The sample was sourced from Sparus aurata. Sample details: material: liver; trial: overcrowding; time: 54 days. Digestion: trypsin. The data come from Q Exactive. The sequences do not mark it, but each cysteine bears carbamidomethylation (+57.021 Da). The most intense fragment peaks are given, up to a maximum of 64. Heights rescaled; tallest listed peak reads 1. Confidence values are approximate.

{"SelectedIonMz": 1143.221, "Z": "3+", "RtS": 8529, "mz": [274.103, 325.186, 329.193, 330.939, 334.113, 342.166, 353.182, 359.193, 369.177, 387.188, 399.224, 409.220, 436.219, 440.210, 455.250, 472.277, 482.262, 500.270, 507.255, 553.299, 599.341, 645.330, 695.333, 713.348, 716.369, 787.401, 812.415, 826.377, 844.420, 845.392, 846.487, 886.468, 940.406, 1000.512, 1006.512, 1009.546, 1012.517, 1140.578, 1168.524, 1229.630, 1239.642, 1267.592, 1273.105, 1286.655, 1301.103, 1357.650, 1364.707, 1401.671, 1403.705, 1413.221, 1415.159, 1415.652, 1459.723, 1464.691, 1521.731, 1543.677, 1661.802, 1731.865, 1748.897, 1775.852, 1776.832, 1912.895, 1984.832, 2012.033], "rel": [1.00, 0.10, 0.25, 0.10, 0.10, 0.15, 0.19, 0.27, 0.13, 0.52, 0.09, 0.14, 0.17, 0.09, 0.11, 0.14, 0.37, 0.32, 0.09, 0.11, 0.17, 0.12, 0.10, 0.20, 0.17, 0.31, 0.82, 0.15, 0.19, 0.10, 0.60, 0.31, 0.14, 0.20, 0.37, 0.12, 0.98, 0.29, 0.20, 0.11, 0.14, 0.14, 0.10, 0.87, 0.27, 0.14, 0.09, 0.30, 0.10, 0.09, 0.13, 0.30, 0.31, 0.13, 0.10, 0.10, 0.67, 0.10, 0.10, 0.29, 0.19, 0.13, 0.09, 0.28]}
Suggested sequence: TGDLLVDLGSDQTSLHNPYN[Deamidated]GGYYPVQLSFR
Certainty: 99%
Modified residues: deamidation on N20; Monoisotopic mass: 3426.6368 Da; Matched intensity: 48%; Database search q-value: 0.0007; Protein match: Urocanate hydratase (UROC1, A0A671W113); Measured neutral mass: 3426.641 Da; Residues the ladder does not order: T1-D3, G9-L15, P18-Y19, G22-Y23, P25-L28, S29-R31
Fragment assignments:
409.220	y3
846.487	y7
1009.546	y8
1229.630	y10
1286.655	y11
1401.671	y12
1661.802	y14
1775.852	y15
1912.895	y16
1301.103	y23^2+
1357.650	y24^2+
1415.159	y25^2+
1464.691	y26^2+
274.103	b3
387.188	b4
500.270	b5
599.341	b6
369.177	b4-H2O
482.262	b5-H2O
359.193	a4
472.277	a5
325.186	PVQ internal
399.224	GDLL internal
1415.652	y25^2+ M+1